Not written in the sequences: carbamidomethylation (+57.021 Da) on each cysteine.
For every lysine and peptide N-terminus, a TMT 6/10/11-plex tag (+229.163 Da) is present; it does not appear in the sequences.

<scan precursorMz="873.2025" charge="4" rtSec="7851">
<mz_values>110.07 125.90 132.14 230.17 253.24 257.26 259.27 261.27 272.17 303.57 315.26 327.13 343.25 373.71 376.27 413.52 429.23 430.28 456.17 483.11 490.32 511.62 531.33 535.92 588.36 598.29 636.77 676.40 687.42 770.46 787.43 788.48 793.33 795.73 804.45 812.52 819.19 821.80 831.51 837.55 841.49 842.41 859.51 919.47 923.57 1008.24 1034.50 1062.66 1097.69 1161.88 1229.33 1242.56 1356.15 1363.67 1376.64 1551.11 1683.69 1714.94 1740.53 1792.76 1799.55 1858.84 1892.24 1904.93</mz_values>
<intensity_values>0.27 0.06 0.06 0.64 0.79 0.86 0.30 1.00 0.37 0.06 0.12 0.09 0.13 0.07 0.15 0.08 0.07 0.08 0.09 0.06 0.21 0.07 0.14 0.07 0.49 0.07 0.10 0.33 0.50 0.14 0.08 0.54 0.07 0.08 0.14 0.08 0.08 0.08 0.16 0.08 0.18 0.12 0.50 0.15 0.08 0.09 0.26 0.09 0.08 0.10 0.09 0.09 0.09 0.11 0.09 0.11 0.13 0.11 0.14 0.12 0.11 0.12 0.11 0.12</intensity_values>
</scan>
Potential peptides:
  ISTGVTAPDNELFKESGNHDDQWNK [very strong, 99%]
Formula: C144[13C]12H240N37[15N]3O50 | Matched intensity: 45% | Bond coverage: 13 of 24 | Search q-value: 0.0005 | Protein: Uncharacterized protein (MGAL_10B032120, A0A8B6CYA5) | Taxon: Mytilus galloprovincialis | Order not shown by the fragments: P8-H19
Annotated peaks: 376.27: y1 | 490.32: y2 | 676.40: y3 | 804.45: y4 | 919.47: y5 | 1034.50: y6 | 343.25: b1 | 430.28: b2 | 531.33: b3 | 588.36: b4 | 687.42: b5 | 788.48: b6 | 859.51: b7 | 787.43: y4-NH3 | 770.46: b6-H2O | 841.49: b7-H2O | 315.26: a1 | 831.51: a7 | 327.13: internal-PDN | 456.17: internal-PDNE | 110.07: imm(H) | 230.17: tag ion

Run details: Origin (species): Mytilus galloprovincialis. Sample details: run type: fraction series; material: gills; mixed conditions: control, solvent control (acetone) and TDCPP 10 µg/L at 7 and 28 days; extract: high pH reversed-phase peptide fraction; fraction: fraction 5. The proteins were cleaved with trypsin. The mass spectrometer was LTQ Orbitrap Elite.